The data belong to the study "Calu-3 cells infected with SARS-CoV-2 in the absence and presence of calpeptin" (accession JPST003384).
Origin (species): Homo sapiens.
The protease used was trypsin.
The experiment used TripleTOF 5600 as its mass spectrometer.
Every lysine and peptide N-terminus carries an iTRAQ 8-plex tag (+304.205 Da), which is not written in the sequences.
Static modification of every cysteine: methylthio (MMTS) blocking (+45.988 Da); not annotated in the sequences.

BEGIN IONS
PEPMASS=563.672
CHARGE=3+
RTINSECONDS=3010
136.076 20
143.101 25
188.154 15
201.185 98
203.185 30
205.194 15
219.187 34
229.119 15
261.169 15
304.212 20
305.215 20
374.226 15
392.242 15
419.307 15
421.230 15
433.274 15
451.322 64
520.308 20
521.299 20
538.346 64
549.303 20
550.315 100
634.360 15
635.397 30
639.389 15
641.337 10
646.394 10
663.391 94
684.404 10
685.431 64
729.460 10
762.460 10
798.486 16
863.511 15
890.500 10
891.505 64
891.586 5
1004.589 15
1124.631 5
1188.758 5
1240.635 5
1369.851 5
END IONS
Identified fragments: {"451.32": "y1 +K", "538.35": "y2 +S", "392.24": "b1 +S", "550.32": "b3 +SA", "663.39": "b4 +I", "762.46": "b5 +V", "891.51": "b6 +E", "1004.59": "b7 +I", "261.17": "y2-NH3^2", "635.40": "a4", "863.51": "a6", "229.12": "internal-VE"}
Peptide call: SSAIVEIFSK - 99%
Modified residues: only the fixed ones | Formula: C63[13C]14H129N17[15N]2O22 | Monoisotopic mass: 1687.9970 Da | Explained intensity: 46% | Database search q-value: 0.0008 | Protein's organism: Homo sapiens